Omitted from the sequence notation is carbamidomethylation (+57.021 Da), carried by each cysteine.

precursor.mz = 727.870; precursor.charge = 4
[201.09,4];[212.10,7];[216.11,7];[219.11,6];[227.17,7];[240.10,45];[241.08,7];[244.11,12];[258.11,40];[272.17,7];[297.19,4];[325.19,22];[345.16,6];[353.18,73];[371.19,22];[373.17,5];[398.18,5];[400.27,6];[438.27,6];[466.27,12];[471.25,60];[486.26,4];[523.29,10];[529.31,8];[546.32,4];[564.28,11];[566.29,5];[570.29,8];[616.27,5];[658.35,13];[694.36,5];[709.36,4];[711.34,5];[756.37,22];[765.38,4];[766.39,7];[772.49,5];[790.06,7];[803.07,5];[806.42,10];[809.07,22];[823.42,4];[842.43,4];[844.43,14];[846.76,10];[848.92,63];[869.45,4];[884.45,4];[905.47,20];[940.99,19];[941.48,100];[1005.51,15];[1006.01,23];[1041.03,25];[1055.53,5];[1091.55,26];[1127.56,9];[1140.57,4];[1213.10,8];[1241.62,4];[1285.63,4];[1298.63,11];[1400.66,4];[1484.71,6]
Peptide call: EQLLGWTAEALPAKDSAWPWEEKPR
Chance of being right: 99%
Mods: none
Elemental formula: C134H198N34O39
Monoisotopic mass: 2907.4555 Da
Intensity explained: 85%
Bond coverage: 19 of 24
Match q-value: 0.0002
Protein: Zinc finger protein 589 (ZNF589, Q86UQ0)
Residues: 6-30
Species: Homo sapiens
Residues the ladder does not order: E1-Q2, P12-K14, S16-A17, P24-R25
Interpreted peaks: [(201.09, "internal-AE"), (216.11, "internal-GW-CO"), (227.17, "internal-LL"), (240.10, "b2-H2O"), (241.08, "b2-NH3"), (244.11, "internal-GW"), (258.11, "b2"), (272.17, "y2"), (297.19, "internal-PAK"), (345.16, "internal-GWT"), (353.18, "b3-H2O"), (371.19, "b3"), (373.17, "internal-TAEA"), (400.27, "y3"), (466.27, "b4-H2O"), (471.25, "y7^2+"), (523.29, "b5-H2O"), (529.31, "y4"), (564.28, "y8^2+"), (566.29, "y14^3+"), (570.29, "internal-PAKDSA"), (658.35, "y5"), (694.36, "y18^3+"), (756.37, "y12-NH3^2+"), (790.06, "y20^3+"), (809.07, "y21^3+"), (844.43, "y6"), (846.76, "y22^3+"), (848.92, "y14^2+"), (884.45, "y23^3+"), (905.47, "y15^2+"), (940.99, "y16^2+"), (941.48, "y7"), (1005.51, "y17^2+"), (1006.01, "y17^2+ isotope"), (1041.03, "y18^2+"), (1091.55, "y19^2+"), (1127.56, "y8"), (1213.10, "y21^2+"), (1285.63, "y10"), (1400.66, "y11")]

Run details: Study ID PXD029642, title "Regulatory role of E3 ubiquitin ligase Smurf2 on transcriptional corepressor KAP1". Sample species: Homo sapiens. The sample: strain: HEK293T; material: cells; genotype: FLAG-KAP1 overexpression. Enzymatic digestion was performed using trypsin. The fragmentation method was HCD, and the measurements were made on Q Exactive.